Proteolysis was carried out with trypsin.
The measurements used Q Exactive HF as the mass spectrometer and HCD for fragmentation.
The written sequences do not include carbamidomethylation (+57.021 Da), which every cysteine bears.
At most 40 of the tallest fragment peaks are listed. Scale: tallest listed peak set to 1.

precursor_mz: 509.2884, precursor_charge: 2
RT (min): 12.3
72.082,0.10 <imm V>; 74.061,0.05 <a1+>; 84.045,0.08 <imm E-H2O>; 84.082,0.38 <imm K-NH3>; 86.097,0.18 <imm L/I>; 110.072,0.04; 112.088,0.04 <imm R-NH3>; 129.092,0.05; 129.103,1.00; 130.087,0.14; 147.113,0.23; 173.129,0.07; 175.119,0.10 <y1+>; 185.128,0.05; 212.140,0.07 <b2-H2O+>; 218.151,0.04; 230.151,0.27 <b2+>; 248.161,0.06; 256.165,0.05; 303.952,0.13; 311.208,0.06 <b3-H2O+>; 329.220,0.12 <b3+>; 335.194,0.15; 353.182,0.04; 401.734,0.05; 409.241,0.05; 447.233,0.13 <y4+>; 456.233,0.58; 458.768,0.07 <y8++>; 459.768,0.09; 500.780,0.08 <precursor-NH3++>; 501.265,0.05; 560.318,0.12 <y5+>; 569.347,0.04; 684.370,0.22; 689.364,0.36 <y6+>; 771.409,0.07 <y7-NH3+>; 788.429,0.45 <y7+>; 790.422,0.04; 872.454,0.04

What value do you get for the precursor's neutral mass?
Using (m/z − 1.00728) × 2, the mass is 1016.562 Da.

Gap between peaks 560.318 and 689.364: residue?
For a gap of 129.046, the match is glutamate (E), with residue mass 129.043.

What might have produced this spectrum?
TKVEIANSR, near certain, 99%
Likely interfering peptide: RAEVLDSTK [z=2] - 147.113 y1+, 248.161 y2+, 335.194 y3+, 569.347 b5+, 684.370 b6+, 872.454 b8+